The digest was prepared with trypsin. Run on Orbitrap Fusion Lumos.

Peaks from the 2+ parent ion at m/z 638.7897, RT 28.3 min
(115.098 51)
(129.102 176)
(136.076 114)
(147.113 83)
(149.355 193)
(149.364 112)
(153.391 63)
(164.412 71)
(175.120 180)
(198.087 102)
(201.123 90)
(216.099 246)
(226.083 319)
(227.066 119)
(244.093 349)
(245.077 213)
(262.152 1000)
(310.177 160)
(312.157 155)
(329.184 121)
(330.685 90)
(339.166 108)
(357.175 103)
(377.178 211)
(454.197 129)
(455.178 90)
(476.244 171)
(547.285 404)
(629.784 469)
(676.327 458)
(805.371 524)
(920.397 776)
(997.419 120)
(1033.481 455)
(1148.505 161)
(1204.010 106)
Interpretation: QDIDEEAVDSR
P(correct): 50%
Lower-ranked matches: QDIEDEAVDSR [25%]
Two adjacent residues could be the other way round.
Measured neutral mass: 1275.565 Da
Peak assignments (top candidate):
262.152: y2
920.397: y8
805.371: y7
629.784: parent-H2O^2
676.327: y6
1033.481: y9
547.285: y5
244.093: b2
226.083: b2-H2O
216.099: a2
245.077: int(DE)
377.178: y3
175.120: y1
476.244: y4
1148.505: y10
454.197: b4-H2O
329.184: a3
997.419: b9-H2O
227.066: b2-NH3
339.166: b3-H2O
357.175: b3
455.178: b4-NH3